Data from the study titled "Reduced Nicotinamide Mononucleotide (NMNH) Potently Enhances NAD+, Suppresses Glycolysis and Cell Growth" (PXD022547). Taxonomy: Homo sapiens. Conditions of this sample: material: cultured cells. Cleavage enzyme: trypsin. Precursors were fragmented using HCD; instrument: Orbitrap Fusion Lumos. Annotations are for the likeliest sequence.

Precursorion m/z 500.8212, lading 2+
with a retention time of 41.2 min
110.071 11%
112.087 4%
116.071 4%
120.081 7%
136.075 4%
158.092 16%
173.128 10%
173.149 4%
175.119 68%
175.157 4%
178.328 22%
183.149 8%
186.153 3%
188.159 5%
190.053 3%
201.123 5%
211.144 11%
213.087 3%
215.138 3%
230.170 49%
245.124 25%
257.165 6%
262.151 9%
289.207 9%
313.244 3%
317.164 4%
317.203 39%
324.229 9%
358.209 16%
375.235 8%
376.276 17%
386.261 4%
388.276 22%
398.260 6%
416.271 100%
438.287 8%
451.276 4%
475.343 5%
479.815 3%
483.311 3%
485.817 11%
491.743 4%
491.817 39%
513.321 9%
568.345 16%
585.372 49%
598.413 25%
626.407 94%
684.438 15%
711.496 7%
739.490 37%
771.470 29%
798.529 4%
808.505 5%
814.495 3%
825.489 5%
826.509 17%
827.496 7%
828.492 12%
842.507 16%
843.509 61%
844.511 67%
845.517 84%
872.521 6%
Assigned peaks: 175.119 is y1+ +R, 262.151 is y2+ +S, 375.235 is y3+ +L, 585.372 is y5+ +PI, 684.438 is y6+ +V, 317.203 is b1+ +(tmt)-S, 416.271 is b2+ +V, 513.321 is b3+ +P, 626.407 is b4+ +I, 739.490 is b5+ +L, 158.092 is y1-NH3+, 245.124 is y2-NH3+, 358.209 is y3-NH3+, 568.345 is y5-NH3+, 398.260 is b2-H2O+, 808.505 is b6-H2O+, 289.207 is a1+, 388.276 is a2+, 598.413 is a4+, 711.496 is a5+, 491.817 is p-H2O++, 173.128 is internal LS-CO, 183.149 is internal PI-CO, 201.123 is internal LS, 211.144 is internal PI, 324.229 is internal PIL, 112.087 is immonium R-NH3, 230.170 is cleaved tag
Proposed sequence: (tmt)-SVPILSR
Probability correct: 0.99
Calculated monoisotopic mass: 999.6280 Da
Precursor error: -0.1 ppm
Explained intensity: 61%
Species: Homo sapiens
Precursor neutral mass: 999.628 Da
Order not fixed by the main ion series: none